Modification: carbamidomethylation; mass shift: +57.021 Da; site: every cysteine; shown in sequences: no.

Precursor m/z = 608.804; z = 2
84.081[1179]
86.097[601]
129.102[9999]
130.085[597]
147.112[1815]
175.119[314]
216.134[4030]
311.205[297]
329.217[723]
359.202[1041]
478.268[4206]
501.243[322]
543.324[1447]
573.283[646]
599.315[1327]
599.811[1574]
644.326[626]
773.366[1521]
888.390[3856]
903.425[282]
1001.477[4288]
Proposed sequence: SKLDEAFNHR, probability 99%
Formula: C52H81N17O17 | Matched intensity: 45% | Cleavages seen: 6 of 9 | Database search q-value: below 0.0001 | Organism: Pseudomonas putida | Observed mass: 1215.593 Da | Order taken from the database: S1-K2, F7-H9
What each peak is: 84.08 [imm K-NH3], 86.10 [imm L/I], 175.12 [y1], 216.13 [b2], 311.21 [b3-H2O], 329.22 [b3], 501.24 [y8²⁺], 573.28 [b5], 644.33 [b6], 773.37 [y6], 888.39 [y7], 1001.48 [y8]

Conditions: Organism(s): Pseudomonas putida KT2440. Conditions of this sample: strain: PaW85 (KT2440 isogenic); material: whole cells; genotype: rluA deletion; medium: M9 glucose + casamino acids; time: mid-log phase. Proteins were proteolysed with trypsin. These spectra were measured on LTQ Orbitrap XL.